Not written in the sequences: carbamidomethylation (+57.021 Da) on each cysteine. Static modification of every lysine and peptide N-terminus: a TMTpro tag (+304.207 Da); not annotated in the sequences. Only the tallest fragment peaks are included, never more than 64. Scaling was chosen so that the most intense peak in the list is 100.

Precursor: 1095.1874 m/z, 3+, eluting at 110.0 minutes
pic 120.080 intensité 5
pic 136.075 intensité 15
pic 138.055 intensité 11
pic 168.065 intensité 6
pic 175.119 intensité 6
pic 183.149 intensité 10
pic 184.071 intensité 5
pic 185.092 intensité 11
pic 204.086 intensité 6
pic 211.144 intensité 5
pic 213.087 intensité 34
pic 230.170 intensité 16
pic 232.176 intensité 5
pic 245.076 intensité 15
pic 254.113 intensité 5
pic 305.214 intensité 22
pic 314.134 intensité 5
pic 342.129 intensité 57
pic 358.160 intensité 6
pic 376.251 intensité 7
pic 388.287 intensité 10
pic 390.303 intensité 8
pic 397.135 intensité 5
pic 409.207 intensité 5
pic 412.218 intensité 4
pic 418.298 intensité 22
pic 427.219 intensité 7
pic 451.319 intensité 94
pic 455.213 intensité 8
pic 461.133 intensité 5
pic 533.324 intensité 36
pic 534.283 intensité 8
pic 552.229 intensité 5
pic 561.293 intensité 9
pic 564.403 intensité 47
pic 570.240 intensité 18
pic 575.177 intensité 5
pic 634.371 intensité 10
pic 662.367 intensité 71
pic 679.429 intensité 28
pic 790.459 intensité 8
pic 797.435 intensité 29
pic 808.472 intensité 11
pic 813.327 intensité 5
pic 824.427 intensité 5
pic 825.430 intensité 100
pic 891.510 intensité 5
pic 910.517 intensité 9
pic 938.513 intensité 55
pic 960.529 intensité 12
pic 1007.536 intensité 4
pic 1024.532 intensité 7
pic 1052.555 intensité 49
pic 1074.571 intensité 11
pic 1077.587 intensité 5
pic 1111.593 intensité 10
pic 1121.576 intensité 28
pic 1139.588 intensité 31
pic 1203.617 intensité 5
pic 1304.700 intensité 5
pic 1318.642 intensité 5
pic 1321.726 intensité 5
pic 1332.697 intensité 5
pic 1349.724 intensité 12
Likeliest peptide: LDEYLNSPLPDEIDENS(+79.97)M(+15.99)EDIK
Certainty: 98%
Modifications: phosphorylation on S17 and oxidation on M18
Bond coverage: 12 of 21
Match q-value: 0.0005
Source protein: Chloride intracellular channel protein 4 (Clic4, Q9QYB1)
Residues the ladder does not order: P8-L9, P10-M18
Assignments: 136.075 -> Imm-Y | 183.149 -> int. PL-CO | 185.092 -> int. SP | 211.144 -> int. PL | 213.087 -> int. PD | 245.076 -> int. DE | 305.214 -> intact tag | 342.129 -> int. PDE | 358.160 -> int. DEI | 390.303 -> a1 | 412.218 -> int. LNSP | 418.298 -> b1 | 451.319 -> y1 | 455.213 -> int. LPDE | 533.324 -> b2 | 564.403 -> y2 | 570.240 -> int. PDEID | 634.371 -> a3 | 662.367 -> b3 | 679.429 -> y3 | 790.459 -> y4-H2O | 797.435 -> a4 | 808.472 -> y4 | 825.430 -> b4 | 891.510 -> y5-CH4SO | 910.517 -> a5 | 938.513 -> b5 | 1024.532 -> y6-H3PO4 | 1052.555 -> b6 | 1111.593 -> a7 | 1121.576 -> b7-H2O | 1139.588 -> b7 | 1321.726 -> a9 | 1332.697 -> b9-NH3 | 1349.724 -> b9

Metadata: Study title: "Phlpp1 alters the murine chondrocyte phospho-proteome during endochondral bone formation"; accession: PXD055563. Biological source: Mus musculus. Sample conditions: material: chondrocytes; extract: phosphopeptide enriched (Fe-NTA); fraction: 03. Proteins were proteolysed with trypsin. Acquisition was done on Orbitrap Fusion Lumos.